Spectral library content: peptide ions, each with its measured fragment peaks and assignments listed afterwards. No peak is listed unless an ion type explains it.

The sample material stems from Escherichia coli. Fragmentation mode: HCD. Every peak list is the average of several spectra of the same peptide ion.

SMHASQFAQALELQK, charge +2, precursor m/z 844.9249
- mz[1333.710] = 359 [y(12)]
- mz[1262.667] = 531 [y(11)]
- mz[1059.473] = 220 [b(10)]
- mz[1047.578] = 257 [y(9)]
- mz[988.440] = 267 [b(9)]
- mz[900.513] = 263 [y(8)]
- mz[860.381] = 235 [b(8)]
- mz[789.333] = 242 [b(7)]
- mz[735.893] = 371 [y(13)++]
- mz[701.421] = 214 [y(6)]
- mz[630.385] = 271 [y(5)]
- mz[517.299] = 279 [y(4)]
- mz[515.302] = 160 [y(9)-H2O++]
- mz[514.213] = 237 [b(5)]
- mz[427.178] = 472 [b(4)]
- mz[388.257] = 363 [y(3)]
- mz[356.139] = 1000 [b(3)]
- mz[338.128] = 541 [b(3)-H2O]
- mz[314.171] = 511 [internal ALE]
- mz[275.171] = 214 [y(2)]
- mz[258.145] = 463 [y(2)-NH3]
- mz[257.161] = 222 [y(2)-H2O]
- mz[242.150] = 183 [internal LQ]
- mz[209.104] = 478 [internal HA]
- mz[147.113] = 304 [y(1)]
- mz[130.086] = 212 [y(1)-NH3]
- mz[129.102] = 384 [y(1)-H2O]
Match confidence: 0.99

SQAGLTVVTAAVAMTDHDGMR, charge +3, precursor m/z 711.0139
- mz[1474.678] = 188 [y(14)]
- mz[1375.610] = 407 [y(13)]
- mz[1274.562] = 246 [y(12)]
- mz[1203.524] = 369 [y(11)]
- mz[1132.487] = 370 [y(10)]
- mz[1033.418] = 673 [y(9)]
- mz[962.380] = 331 [y(8)]
- mz[958.473] = 85 [y(19)++]
- mz[837.902] = 127 [y(16)++]
- mz[831.339] = 237 [y(7)]
- mz[787.376] = 79 [y(15)++]
- mz[737.842] = 152 [y(14)++]
- mz[730.291] = 100 [y(6)]
- mz[688.306] = 142 [y(13)++]
- mz[637.783] = 59 [y(12)++]
- mz[615.266] = 260 [y(5)]
- mz[363.181] = 289 [y(3)]
- mz[344.156] = 110 [b(4)]
- mz[327.129] = 94 [b(4)-NH3]
- mz[287.135] = 222 [b(3)]
- mz[244.129] = 76 [internal TAA]
- mz[216.098] = 1000 [b(2)]
- mz[215.139] = 59 [internal LT]
- mz[199.071] = 140 [b(2)-NH3]
- mz[188.103] = 58 [a(2)]
- mz[175.119] = 103 [y(1)]
Match confidence: 0.99